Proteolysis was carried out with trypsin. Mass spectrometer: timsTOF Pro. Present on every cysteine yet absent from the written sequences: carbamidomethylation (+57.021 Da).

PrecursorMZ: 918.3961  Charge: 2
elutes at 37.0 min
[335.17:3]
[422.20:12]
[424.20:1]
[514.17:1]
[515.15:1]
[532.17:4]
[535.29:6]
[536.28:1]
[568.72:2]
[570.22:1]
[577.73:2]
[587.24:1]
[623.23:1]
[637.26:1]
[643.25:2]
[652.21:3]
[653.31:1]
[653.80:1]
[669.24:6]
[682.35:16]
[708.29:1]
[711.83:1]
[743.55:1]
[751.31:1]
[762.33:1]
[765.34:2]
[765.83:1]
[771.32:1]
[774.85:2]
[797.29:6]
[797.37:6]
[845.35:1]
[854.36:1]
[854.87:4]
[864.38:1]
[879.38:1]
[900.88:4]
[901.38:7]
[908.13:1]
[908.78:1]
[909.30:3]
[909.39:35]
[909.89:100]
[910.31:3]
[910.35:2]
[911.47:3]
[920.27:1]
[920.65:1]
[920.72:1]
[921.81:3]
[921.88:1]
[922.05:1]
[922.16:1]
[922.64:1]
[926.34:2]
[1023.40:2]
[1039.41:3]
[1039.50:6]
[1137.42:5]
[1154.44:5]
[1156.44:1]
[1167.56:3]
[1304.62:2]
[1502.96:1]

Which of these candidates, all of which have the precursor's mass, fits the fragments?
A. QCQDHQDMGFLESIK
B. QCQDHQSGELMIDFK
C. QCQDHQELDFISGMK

C fits best. Counting the matched b and y ions gives 8 for A, 8 for B and 18 for C.

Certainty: 99%
Annotation: 909.89 precursor-NH3++ | 909.39 precursor-H2O++ | 682.35 y6 | 422.20 y4 | 669.24 b5 | 535.29 y5 | 797.37 y7 | 797.29 b6 | 1039.50 y9 | 1154.44 b9 | 1137.42 b9-NH3 | 532.17 b4 | 652.21 b5-NH3 | 910.31 b7-NH3 M+1 | 909.30 b7-NH3 | 335.17 y3 | 1167.56 y10 | 1039.41 b8 | 765.34 y13-H2O++ | 577.73 b9++ | 926.34 b7 | 568.72 b9-H2O++ | 1304.62 y11 | 771.32 b13-NH3++ | 765.83 y13-NH3++ | 845.35 b14++ | 514.17 b4-H2O | 751.31 b12++ | 515.15 b4-NH3 | 854.36 y14++